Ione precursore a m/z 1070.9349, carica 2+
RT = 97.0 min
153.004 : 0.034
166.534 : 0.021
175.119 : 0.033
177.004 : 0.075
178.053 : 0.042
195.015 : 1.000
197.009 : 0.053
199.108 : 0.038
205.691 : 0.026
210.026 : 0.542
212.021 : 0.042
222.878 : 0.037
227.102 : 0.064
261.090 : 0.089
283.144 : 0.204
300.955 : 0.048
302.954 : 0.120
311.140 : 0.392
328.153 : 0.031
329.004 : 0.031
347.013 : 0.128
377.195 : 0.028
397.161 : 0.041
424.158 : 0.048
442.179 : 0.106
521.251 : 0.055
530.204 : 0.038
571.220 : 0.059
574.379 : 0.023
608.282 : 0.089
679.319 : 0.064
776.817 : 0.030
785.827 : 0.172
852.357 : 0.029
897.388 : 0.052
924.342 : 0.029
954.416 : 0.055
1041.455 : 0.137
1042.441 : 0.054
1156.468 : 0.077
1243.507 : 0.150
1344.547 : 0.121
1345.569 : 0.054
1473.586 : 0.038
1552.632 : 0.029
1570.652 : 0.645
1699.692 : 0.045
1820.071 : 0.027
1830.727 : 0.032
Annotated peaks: 175.119 (y1), 377.195 (y3), 521.251 (y5), 608.282 (y6), 679.319 (y7), 897.388 (y9), 954.416 (y10), 1041.455 (y11), 1156.468 (y12), 1243.507 (y13), 1344.547 (y14), 1473.586 (y15), 1570.652 (y16), 785.827 (y16^2), 1699.692 (y17), 1830.727 (y18), 311.140 (b2), 442.179 (b3), 571.220 (b4), 1552.632 (y16-H2O), 776.817 (y16-H2O^2), 283.144 (a2), 199.108 (internal EP-CO), 227.102 (internal EP), 261.090 (internal ME), 328.153 (internal PET)
What it could be:
1) FYMEPETSDSGSMASGSMAR - 99%
Calculated monoisotopic mass: 2139.8547 Da
Matched intensity: 53%
Backbone bonds with an ion: 15 of 19
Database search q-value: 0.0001
Neutral mass: 2139.855 Da
Residues whose order the peaks leave open: F1-Y2, S12-M13, G16-S17, M18-A19

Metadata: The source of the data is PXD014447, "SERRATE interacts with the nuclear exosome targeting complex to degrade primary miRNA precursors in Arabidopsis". The sample analysed here came from Arabidopsis thaliana. Flowers ground in liquid nitrogen, lysed, anti-GFP or anti-FLAG magnetic microbead IP (μMACS), elution, trypsin digestion; nanoLC-MS/MS on EASY-nanoLC-1000 with Q Exactive Plus; Mascot/Proline, spectral counting. Cleaved with trypsin.